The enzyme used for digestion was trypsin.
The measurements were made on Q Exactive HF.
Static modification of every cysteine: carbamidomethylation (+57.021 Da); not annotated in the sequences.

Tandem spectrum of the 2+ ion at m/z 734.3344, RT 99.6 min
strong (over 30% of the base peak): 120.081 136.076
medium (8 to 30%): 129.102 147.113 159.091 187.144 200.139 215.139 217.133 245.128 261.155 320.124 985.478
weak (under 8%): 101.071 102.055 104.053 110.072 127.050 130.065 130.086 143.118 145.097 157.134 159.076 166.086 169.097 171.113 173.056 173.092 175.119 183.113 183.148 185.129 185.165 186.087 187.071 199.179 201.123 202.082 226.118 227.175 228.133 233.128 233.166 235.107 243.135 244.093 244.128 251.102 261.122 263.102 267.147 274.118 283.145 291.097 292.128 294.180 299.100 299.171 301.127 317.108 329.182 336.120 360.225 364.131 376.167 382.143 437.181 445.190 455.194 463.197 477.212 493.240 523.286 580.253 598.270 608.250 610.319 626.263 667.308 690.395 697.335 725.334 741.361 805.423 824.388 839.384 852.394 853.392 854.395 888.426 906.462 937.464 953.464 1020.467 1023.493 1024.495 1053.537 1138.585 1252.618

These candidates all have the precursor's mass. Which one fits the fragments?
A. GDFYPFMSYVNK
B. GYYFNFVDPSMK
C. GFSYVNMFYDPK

Option A, GDFYPFMSYVNK. The counts of b and y ions that match are 11 for A, 1 for B and 3 for C.

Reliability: 0.99
Fragment matches: M immonium 104.053, F immonium 120.081, y(1)-H2O 129.102, y(1)-NH3 130.086, Y immonium 136.076, y(1) 147.113, b(2) 173.056, internal PF-CO 217.133, internal YP-CO 233.128, internal DF-CO 235.107, y(2)-NH3 244.128, internal PF 245.128, internal SY 251.102, internal YP 261.122, y(2) 261.155, internal DF 263.102, a(3) 292.128, b(3) 320.124, y(3) 360.225, internal MSY-H2O 364.131, internal PFM 376.167, internal MSY 382.143, internal PFMS 463.197, y(8)^2 493.240, y(4) 523.286, y(5) 610.319, internal PFMSY 626.263, precursor-H2O^2 725.334, y(6) 741.361, y(7) 888.426, y(8) 985.478